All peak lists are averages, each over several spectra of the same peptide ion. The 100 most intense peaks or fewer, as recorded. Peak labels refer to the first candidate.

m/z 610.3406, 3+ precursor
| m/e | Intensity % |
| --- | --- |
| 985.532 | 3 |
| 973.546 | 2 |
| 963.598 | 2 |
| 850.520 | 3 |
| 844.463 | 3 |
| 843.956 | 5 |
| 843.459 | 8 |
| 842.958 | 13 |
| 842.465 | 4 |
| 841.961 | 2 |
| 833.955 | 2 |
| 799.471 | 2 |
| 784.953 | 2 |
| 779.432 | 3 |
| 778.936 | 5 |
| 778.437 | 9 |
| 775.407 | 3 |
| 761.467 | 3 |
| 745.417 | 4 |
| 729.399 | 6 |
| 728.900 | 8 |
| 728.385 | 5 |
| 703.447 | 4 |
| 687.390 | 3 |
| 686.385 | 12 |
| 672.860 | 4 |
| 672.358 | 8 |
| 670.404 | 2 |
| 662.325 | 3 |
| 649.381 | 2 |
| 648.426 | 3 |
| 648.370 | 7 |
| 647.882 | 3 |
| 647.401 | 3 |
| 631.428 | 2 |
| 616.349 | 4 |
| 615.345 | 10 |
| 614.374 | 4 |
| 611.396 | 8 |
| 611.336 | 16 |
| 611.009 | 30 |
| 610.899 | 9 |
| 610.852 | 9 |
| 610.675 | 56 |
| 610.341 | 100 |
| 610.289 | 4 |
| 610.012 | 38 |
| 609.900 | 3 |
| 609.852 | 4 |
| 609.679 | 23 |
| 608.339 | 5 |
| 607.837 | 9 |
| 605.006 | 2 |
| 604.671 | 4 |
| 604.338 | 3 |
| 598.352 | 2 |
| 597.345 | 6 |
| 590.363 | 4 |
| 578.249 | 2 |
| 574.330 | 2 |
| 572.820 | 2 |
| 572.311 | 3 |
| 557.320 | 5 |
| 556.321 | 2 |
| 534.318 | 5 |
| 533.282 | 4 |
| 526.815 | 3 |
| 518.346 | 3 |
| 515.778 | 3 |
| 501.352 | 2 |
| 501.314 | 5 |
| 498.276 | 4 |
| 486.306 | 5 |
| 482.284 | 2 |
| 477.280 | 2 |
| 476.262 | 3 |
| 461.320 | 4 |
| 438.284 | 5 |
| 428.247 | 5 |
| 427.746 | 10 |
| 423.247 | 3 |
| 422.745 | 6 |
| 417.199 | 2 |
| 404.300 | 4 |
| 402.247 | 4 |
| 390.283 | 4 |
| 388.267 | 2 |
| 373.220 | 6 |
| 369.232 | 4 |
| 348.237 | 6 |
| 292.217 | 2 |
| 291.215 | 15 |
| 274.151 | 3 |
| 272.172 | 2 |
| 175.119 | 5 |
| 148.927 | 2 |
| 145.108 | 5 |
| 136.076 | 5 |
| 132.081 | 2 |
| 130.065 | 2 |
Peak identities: 175.119 y1; 272.172 y2; 614.374 y5; 745.417 y6; 422.745 y7^2+; 515.778 y9^2+; 607.837 y11^2+; 672.358 y12^2+; 728.900 y13^2+; 778.437 y14^2+; 274.151 b1; 373.220 b2; 486.306 b3; 615.345 b4; 686.385 b5; 799.471 b6; 985.532 b8; 498.276 y4-NH3; 728.385 y6-NH3; 604.338 prec-H2O^3+; 610.341 prec^3+; 145.108 intact tag; 423.247 y7^2+ 13C; 604.671 prec-H2O^3+ 13C; 605.006 prec-H2O^3+ 13C2; 608.339 y11^2+ 13C; 610.675 prec^3+ 13C; 611.009 prec^3+ 13C2; 611.336 prec^3+ 13C3; 616.349 b4 13C; 672.860 y12^2+ 13C; 687.390 b5 13C; 729.399 y13^2+ 13C; 778.936 y14^2+ 13C; 779.432 y14^2+ 13C2
Call: (+144.10)-EVLEALGEVMVSRPR (confidence 99%)
PTMs: an iTRAQ 4-plex tag on the N-terminus; Formula: C76[13C]3H137N22[15N]O24S; Calculated monoisotopic mass: 1827.9999 Da; Backbone bonds with an ion: 11 of 14

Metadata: The specimen is from Plasmodium falciparum. Frag. method: HCD.